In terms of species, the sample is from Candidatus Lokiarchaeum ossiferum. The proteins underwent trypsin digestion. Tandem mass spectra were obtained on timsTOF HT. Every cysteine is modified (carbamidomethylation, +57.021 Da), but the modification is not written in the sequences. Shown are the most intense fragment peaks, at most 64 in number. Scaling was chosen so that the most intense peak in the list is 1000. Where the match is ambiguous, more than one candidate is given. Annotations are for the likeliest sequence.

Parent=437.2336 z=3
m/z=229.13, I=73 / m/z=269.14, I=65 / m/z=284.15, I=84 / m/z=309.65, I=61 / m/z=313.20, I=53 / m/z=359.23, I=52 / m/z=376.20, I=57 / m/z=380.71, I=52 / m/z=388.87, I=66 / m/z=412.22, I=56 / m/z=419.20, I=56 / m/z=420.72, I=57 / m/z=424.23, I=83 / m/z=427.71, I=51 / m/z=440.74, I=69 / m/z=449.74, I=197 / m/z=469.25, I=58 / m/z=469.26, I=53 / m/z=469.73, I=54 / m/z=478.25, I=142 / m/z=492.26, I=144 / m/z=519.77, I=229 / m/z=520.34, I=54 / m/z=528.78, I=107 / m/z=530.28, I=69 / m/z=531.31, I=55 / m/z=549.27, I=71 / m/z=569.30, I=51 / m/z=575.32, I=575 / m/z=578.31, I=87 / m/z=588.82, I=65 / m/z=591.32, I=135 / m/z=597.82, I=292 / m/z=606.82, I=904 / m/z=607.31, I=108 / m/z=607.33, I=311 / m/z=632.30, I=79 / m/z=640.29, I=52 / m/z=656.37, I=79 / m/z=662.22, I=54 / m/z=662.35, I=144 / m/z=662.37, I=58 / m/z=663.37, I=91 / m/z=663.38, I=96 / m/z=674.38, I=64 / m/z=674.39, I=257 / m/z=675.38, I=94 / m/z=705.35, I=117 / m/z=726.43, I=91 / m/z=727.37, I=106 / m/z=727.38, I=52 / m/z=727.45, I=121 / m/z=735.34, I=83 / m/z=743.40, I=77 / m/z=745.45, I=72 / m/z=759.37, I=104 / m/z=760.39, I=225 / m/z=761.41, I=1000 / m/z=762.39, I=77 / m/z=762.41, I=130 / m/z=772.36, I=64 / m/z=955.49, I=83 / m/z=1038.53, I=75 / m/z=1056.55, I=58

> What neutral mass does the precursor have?
1308.679 Da; that is (m/z − 1.00728) times 3.

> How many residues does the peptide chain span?
13 amino acid residues.

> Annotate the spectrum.
ion	m/z
y5	575.32
y6	674.38
y7	761.41
y8²⁺	449.74
y9	955.49
y9²⁺	478.25
y10	1056.55
y10²⁺	528.78
y11²⁺	578.31
y12²⁺	606.82
b5	412.22
b6	549.27
y2-NH3	229.13
y6-H2O	656.37
y7-H2O	743.40
y8-H2O²⁺	440.74
y9-H2O²⁺	469.25
y9-NH3²⁺	469.73
y10-H2O	1038.53
y10-H2O²⁺	519.77
y11-H2O²⁺	569.30
y12-H2O²⁺	597.82
b7-H2O²⁺	309.65

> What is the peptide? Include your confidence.
PGVTGHSVDTIAR 99%

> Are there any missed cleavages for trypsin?
Zero.

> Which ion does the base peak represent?
Peak m/z 761.41 -> y7: the last 7 residues (SVDTIAR), charge 1+.

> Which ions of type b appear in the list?
b5 and b6.